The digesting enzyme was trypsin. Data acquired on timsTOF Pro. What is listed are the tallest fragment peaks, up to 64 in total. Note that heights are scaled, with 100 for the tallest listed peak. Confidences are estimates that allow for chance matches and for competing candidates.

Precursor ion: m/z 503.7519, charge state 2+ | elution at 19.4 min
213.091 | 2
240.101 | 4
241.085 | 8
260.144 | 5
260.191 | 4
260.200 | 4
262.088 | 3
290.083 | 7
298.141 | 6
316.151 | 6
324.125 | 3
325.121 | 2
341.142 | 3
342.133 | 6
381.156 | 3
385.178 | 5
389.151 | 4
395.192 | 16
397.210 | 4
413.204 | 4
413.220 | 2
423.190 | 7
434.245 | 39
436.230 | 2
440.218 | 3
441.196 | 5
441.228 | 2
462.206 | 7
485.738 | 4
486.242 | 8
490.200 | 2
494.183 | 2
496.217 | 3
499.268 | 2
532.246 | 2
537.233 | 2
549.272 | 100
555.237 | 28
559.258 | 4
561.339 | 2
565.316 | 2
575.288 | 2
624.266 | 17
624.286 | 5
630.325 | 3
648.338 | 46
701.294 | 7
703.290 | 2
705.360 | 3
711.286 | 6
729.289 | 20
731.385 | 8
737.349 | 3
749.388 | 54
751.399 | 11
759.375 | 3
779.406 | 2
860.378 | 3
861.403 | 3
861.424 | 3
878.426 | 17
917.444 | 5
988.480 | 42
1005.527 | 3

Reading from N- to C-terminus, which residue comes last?
That is lysine (K).

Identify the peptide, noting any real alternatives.
1. QETVDC[Propionamide]LK, 99%

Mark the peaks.
y2 = 260.200 | y3 = 434.245 | y4 = 549.272 | y5 = 648.338 | y6 = 749.388 | y7 = 878.426 | b7 = 860.378 | y4-NH3 = 532.246 | y5-H2O = 630.325 | y6-H2O = 731.385 | y7-NH3 = 861.403 | b2-H2O = 240.101 | b2-NH3 = 241.085 | b3-H2O = 341.142 | b3-NH3 = 342.133 | b4-H2O = 440.218 | b4-NH3 = 441.196 | b5-H2O = 555.237 | b6-H2O = 729.289 | int DC[Propionamide]-CO = 262.088 | int DC[Propionamide] = 290.083 | int TVD-H2O = 298.141 | int TVD = 316.151 | int VDC[Propionamide] = 389.151 | int TVDC[Propionamide] = 490.200

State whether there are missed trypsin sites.
None present.

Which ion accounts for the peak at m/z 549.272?
m/z 549.272 = y4; the last 4 residues (DCLK), charge 1+.

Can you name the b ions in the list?
b7.

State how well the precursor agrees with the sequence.
From the calculated m/z, 503.7473, an error of +9.1 ppm follows.